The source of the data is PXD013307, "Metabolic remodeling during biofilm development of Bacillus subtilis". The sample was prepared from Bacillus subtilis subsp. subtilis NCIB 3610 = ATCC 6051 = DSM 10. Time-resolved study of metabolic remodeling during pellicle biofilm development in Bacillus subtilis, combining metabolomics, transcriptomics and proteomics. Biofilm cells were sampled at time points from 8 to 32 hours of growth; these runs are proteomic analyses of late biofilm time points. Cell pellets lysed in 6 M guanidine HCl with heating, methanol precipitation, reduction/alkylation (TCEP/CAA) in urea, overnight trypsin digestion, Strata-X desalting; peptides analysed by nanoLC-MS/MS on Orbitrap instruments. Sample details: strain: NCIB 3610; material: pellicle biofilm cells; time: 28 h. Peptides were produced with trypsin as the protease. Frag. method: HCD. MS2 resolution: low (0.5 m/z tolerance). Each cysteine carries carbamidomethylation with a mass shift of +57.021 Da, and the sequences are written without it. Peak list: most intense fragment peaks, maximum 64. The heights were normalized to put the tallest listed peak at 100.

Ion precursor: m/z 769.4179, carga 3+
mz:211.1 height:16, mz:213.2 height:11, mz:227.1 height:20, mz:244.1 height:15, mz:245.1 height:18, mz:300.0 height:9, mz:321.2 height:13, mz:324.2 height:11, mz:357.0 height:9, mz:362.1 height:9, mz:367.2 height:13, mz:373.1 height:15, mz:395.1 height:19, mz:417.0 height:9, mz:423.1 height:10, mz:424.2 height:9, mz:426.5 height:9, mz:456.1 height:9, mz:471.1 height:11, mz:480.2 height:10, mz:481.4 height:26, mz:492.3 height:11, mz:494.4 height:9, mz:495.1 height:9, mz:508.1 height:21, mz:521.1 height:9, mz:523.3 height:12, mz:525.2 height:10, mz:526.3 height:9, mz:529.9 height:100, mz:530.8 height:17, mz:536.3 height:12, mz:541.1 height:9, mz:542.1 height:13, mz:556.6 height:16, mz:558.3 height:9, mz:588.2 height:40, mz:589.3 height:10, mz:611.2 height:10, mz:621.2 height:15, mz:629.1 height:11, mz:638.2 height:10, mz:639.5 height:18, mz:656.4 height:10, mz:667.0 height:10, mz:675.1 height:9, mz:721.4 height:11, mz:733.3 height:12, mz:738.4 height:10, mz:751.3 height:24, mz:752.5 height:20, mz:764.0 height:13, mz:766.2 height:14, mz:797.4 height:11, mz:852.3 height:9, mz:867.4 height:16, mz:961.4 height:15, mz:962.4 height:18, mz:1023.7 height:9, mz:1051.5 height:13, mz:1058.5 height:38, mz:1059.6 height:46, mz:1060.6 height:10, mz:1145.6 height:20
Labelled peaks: y3 at 321.2; y6 at 588.2; y7 at 751.3; y9 at 961.4; y9++ at 481.4; y10 at 1058.5; y10++ at 529.9; y11 at 1145.6; b2 at 245.1; b7 at 738.4; y7-H2O at 733.3; b4-H2O at 395.1; b5-H2O at 508.1; b6-H2O at 621.2; y6 iso1 at 589.3
Likeliest peptide: EDAPLIVLFYSPPLYPAVSSK 0.99
Modified residues: none
Elemental formula: C111H168N22O31
Matched intensity: 39%
Backbone bonds with an ion: 8 of 20
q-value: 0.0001
Neutral mass: 2305.232 Da